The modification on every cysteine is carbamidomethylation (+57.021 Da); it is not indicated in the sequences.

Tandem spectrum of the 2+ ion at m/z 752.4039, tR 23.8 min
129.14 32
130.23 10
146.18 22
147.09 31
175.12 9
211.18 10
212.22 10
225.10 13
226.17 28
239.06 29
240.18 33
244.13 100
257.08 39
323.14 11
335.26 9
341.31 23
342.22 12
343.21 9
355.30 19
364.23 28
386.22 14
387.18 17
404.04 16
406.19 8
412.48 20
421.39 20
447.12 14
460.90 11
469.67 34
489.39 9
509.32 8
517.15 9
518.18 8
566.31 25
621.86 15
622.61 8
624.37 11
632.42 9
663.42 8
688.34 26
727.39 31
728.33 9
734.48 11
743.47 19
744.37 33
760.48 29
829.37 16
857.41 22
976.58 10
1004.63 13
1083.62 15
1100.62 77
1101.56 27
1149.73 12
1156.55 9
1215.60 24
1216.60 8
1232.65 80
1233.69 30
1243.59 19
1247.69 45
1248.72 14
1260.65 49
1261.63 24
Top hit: QQFPSRPPPPQPK
Assignment confidence: 0.99
Precursor error: -4.1 ppm
Cleavages seen: 8 of 12
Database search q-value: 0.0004
Measured neutral mass: 1502.793 Da
Peptide ends: one end was not made by the enzyme
Fragment annotation:
129.14	y1-H2O
147.09	y1
226.17	y2-H2O
239.06	b2-H2O
240.18	b2-NH3
244.13	y2
257.08	b2
386.22	b3-H2O
387.18	b3-NH3
404.04	b3
421.39	b7 2+
469.67	b8 2+
566.31	y5
624.37	y11 2+
663.42	y6
688.34	y12 2+
727.39	b6-NH3
728.33	b6-NH3 13C
743.47	p-H2O 2+
744.37	b6
760.48	y7
1083.62	y10-NH3
1100.62	y10
1101.56	y10 13C
1243.59	b11-NH3
1247.69	y11
1248.72	y11 13C
1260.65	b11
1261.63	b11 13C

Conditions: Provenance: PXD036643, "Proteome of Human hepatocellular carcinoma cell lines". The sample under study is from Homo sapiens. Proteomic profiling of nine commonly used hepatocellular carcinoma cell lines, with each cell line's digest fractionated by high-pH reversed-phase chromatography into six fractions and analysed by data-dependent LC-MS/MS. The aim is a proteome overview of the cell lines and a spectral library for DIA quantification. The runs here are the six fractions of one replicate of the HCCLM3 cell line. Experimental condition: run type: fraction series; strain: HCCLM3; material: cultured cells; health: hepatocellular carcinoma; medium: DMEM with 10% fetal bovine serum; extract: whole-cell lysate tryptic peptides, high-pH reversed-phase fractionated; fraction: 4. The protein sample was treated with trypsin for digestion. Setup: Q Exactive HF, HCD. MS2 resolution: low (0.5 m/z tolerance).